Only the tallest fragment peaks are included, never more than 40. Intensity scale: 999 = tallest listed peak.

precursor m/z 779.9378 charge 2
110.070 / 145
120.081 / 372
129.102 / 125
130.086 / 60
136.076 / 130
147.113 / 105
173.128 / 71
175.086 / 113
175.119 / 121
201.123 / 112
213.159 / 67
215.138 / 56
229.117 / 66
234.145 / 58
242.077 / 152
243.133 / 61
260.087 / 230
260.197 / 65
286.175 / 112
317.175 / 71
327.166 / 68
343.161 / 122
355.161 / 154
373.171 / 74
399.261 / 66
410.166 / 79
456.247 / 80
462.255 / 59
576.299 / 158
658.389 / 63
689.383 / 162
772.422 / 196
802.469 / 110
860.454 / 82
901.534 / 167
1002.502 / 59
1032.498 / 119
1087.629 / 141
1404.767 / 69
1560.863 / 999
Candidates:
#1 DGSIVSVVIINDLSK (confident)
Molecular formula: C68H119N17O24; Calculated monoisotopic mass: 1557.8614 Da; Share of listed intensity explained: 40%; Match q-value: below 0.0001; Taxon: Schistosoma mansoni; Precursor neutral mass: 1557.861 Da; Residues whose order the peaks leave open: D1-S3, S6-V7, D12-L13
Matched peaks: y1-H2O at 129.102; y1-NH3 at 130.086; y1 at 147.113; y2 at 234.145; b3-H2O at 242.077; b3 at 260.087; internal VSV at 286.175; internal IND at 343.161; b4-H2O at 355.161; b4 at 373.171; internal IVSV at 399.261; internal IIND at 456.247; y4 at 462.255; y5 at 576.299; y6 at 689.383; y7 at 802.469; y8 at 901.534; y10 at 1087.629

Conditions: Organism(s): Schistosoma mansoni. The sample: material: male posterior third (back end); time: adult, 45 days after mouse infection; sex: male. Enzymatic digestion was performed using trypsin.